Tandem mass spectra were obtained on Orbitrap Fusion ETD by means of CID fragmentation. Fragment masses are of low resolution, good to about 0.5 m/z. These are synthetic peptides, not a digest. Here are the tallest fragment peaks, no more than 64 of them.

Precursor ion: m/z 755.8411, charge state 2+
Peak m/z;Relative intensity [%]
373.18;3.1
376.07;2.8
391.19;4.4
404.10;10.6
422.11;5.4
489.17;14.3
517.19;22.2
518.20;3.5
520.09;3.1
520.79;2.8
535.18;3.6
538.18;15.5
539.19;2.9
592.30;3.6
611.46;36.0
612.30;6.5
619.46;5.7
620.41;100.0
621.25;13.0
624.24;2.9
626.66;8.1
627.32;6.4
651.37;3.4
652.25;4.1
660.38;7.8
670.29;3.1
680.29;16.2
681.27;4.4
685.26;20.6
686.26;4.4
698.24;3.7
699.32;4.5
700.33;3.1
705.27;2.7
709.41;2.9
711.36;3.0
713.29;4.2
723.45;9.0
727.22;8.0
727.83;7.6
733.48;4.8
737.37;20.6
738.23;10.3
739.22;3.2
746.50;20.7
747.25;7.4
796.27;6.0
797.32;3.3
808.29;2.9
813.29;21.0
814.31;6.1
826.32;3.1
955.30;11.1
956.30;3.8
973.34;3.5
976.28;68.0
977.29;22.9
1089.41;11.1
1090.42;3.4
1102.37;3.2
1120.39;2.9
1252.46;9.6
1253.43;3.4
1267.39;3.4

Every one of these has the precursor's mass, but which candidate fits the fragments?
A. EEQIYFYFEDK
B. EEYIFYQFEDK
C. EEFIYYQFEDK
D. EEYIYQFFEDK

D, i.e. EEYIYQFFEDK.

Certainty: confident, 99%
Fragment matches:
mz,ion
373.18,y3-H2O
391.19,y3
404.10,b3-H2O
422.11,b3
489.17,y7++
517.19,b4-H2O
518.20,b4-H2O isotope
520.09,y4-H2O
535.18,b4
538.18,y4
539.19,y4 isotope
626.66,y9++
680.29,b5-H2O
681.27,b5-H2O isotope
685.26,y5
686.26,y5 isotope
698.24,b5
796.27,y6-NH3
797.32,y6-NH3 isotope
808.29,b6-H2O
813.29,y6
814.31,y6 isotope
826.32,b6
955.30,b7-H2O
973.34,b7
976.28,y7
977.29,y7 isotope
1089.41,y8
1090.42,y8 isotope
1102.37,b8-H2O
1120.39,b8
1252.46,y9
1253.43,y9 isotope